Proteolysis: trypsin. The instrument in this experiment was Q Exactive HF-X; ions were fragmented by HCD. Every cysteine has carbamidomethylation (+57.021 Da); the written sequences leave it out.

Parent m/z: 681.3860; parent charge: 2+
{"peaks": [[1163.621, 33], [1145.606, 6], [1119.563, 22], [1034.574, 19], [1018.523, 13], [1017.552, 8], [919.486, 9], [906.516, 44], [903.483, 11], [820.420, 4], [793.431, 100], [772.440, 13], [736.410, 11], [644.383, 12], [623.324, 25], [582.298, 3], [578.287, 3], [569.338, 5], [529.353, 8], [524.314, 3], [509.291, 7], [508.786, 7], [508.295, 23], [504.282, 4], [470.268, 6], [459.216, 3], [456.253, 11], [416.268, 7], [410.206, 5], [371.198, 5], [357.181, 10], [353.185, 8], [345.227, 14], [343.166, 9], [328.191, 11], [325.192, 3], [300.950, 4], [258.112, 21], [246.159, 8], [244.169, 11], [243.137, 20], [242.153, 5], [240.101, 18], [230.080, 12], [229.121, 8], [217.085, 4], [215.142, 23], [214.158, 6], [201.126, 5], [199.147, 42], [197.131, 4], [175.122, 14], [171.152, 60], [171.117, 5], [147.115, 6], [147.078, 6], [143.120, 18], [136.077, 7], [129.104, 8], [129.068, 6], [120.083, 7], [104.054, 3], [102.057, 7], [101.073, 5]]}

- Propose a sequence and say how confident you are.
  1. VVEQLGLDYVAR, probability 99%

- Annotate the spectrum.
  175.122 is y1, 246.159 is y2, 345.227 is y3, 508.295 is y4, 623.324 is y5, 736.410 is y6, 793.431 is y7, 906.516 is y8, 1034.574 is y9, 1163.621 is y10, 199.147 is b2, 328.191 is b3, 456.253 is b4, 569.338 is b5, 1017.552 is y9-NH3, 508.786 is y9-H2O++, 1145.606 is y10-H2O, 171.152 is a2, 143.120 is internal LG-CO, 171.117 is internal LG, 201.126 is internal VE-CO, 214.158 is internal QL-CO, 229.121 is internal VE, 240.101 is internal EQ-H2O, 242.153 is internal QL, 258.112 is internal EQ, 353.185 is internal EQL-H2O, 357.181 is internal VEQ, 371.198 is internal EQL, 470.268 is internal VEQL, 101.073 is imm. Q, 102.057 is imm. E, 136.077 is imm. Y, 509.291 is y9-H2O++ M+1
Probably co-isolated: LETDMQDIAGLR, 2+, precursor 681.35. Ions: 243.137 is b2, 416.268 is y4, 459.216 is b4, 529.353 is y5, 644.383 is y6, 772.440 is y7, 903.483 is y8, 1119.563 is y10